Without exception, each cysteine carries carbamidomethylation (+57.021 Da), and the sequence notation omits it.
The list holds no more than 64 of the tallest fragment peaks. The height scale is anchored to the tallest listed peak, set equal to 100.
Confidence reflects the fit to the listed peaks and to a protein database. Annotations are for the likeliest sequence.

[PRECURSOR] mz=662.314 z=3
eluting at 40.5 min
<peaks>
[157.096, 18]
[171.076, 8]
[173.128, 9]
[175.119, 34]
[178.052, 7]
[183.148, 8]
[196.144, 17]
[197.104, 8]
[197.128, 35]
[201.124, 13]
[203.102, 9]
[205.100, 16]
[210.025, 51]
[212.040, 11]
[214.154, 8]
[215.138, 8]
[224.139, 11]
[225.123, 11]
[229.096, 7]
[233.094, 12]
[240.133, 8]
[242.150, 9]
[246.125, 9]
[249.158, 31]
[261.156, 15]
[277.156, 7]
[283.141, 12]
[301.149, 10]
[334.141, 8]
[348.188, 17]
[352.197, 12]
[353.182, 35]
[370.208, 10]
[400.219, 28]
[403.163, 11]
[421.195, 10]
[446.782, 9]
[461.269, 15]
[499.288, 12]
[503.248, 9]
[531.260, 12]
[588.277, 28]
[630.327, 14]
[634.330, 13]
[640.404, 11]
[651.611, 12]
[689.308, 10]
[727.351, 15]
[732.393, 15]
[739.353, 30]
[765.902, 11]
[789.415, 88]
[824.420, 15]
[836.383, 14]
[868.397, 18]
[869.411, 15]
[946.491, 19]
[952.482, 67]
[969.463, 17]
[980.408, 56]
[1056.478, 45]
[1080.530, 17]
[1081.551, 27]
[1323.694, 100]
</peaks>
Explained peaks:
261.156 → y2
348.188 → y3
461.269 → y4
739.353 → y6
868.397 → y7
969.463 → y8
1056.478 → y9
301.149 → b3
400.219 → b4
499.288 → b5
630.327 → b6
283.141 → b3-H2O
727.351 → b7-NH3
421.195 → b8-NH3(2+)
Sequence: DGKVVMNNASTEYDLSNK
Certainty: confident
Alternatives: none close
Calculated mass: 1983.9208 Da; Matched intensity: 21%; Cleavages seen: 11 of 17; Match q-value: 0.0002; Measured neutral mass: 1983.920 Da

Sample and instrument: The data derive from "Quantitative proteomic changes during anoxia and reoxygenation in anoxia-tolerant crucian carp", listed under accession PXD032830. Tissue lysis, acetone precipitation, reduction and alkylation, trypsin digestion, ZipTip C18 cleanup; nano-LC on a 50 cm PepMap C18 column with a Q Exactive, data-dependent top-10 HCD, label-free quantification. Sample details: organism: Carassius carassius. Proteolysis was carried out with trypsin. Instrument of acquisition: Q Exactive.